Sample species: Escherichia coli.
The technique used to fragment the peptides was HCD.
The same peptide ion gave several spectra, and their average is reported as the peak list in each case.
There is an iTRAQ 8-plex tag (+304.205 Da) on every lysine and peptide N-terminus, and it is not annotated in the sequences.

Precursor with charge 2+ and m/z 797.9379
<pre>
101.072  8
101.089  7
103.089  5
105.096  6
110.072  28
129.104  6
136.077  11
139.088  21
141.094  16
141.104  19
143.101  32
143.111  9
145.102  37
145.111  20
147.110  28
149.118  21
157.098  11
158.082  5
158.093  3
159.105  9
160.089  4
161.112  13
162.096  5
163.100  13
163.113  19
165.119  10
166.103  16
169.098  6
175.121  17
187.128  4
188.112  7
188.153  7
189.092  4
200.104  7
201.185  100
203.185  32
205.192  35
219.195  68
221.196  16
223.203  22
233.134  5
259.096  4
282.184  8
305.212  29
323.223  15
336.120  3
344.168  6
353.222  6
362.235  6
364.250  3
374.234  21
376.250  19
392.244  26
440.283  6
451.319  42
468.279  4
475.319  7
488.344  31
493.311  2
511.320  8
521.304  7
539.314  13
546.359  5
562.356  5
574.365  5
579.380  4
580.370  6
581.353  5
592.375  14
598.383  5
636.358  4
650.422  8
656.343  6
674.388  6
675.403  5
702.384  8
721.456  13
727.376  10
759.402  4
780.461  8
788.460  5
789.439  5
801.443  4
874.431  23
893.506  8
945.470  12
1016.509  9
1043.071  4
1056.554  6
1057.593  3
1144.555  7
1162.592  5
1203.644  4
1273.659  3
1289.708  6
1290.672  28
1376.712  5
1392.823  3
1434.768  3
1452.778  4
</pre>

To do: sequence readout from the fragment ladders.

The precursor's neutral mass is 1593.861 Da, given m/z 797.9379 and charge 2+.

Start at 19.018 (water plus a proton) and follow the y series from the C-terminus:
y1 451.319: +432.301 = K(+304.21)
y2 579.380: +128.061 = Q
y3 650.422: +71.042 = A
y4 721.456: +71.034 = A
y6 893.506: +172.050 = a gap that could be D + G
y7 1056.554: +163.048 = Y
End of the y ladder to MH+: 538.31 = a gap that could be A + Y, or F + S, or H + P, after taking off the terminal +304.21

b series (read from the N-terminus; start 1.007, a proton):
b1 392.244: +391.237 = S with the terminal +304.21
b2 539.314: +147.070 = F
b3 702.384: +163.070 = Y
b4 759.402: +57.018 = G
b5 874.431: +115.029 = D
b6 945.470: +71.039 = A
b7 1016.509: +71.039 = A
b8 1144.555: +128.046 = Q
MH+ - H2O - last b ion: 432.30 = K(+304.21)

SFYGDAAQK, calculated mass 1593.861 Da, is the peptide that was matched.

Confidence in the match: very high
What each peak is: y1 = 451.319, tag ion = 305.212, b1 = 392.244, b5 = 874.431, b2 = 539.314, y4 = 721.456, b6 = 945.470, Y immonium = 136.077, b7 = 1016.509, y6 = 893.506, b3 = 702.384, Q immonium = 101.072, a2 = 511.320, y3 = 650.422, b8 = 1144.555, b2-H2O = 521.304, y7 = 1056.554, a3 = 674.388, y2-NH3 = 562.356, precursor-NH3^2 = 789.439, a3 13C = 675.403, b4 = 759.402, y2 = 579.380, y8 = 1203.644, a1 = 364.250